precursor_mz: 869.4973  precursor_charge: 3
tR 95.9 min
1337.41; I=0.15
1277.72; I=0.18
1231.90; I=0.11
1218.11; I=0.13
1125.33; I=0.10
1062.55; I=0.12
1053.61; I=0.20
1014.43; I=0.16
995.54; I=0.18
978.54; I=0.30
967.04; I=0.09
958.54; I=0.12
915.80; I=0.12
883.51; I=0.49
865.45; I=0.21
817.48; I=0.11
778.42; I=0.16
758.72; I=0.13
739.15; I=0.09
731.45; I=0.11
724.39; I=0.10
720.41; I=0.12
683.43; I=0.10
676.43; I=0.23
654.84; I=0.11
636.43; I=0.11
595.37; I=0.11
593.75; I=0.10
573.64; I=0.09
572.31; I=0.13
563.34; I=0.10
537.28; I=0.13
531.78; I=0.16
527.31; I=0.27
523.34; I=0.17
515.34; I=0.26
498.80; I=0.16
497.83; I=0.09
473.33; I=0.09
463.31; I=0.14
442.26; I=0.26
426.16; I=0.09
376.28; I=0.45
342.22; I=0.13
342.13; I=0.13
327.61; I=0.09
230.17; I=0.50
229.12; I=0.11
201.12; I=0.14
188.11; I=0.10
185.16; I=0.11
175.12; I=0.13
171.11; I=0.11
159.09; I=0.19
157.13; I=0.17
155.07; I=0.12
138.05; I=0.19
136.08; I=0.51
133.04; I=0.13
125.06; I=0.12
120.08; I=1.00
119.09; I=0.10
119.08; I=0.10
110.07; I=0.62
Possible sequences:
1. (+229.16)-TALPAAELGLYSLVLSGALAYAGR (high)
Modified residues: a TMT 6/10/11-plex tag on the N-terminus | Chemical formula: C117[13C]4H197N28[15N]O34 | Mass error: +0.7 ppm | Bonds covered: 10 of 23 | Organism: Mus musculus | Observed mass: 2605.470 Da
What each peak is: 136.08 [Y immonium]; 175.12 [y1]; 230.17 [whole tag]; 515.34 [b3]; 537.28 [y5]; 683.43 [b5]; 778.42 [y8]; 865.45 [y9]; 883.51 [b7]; 978.54 [y10]; 1053.61 [b9]; 1277.72 [y13]

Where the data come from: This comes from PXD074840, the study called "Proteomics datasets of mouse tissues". Species sampled: Mus musculus. Experimental condition: strain: C57BL/6N; sex: male and female mixed in TMT set. Cleaved with trypsin. Spectra were recorded on Orbitrap Exploris 240 using HCD fragmentation.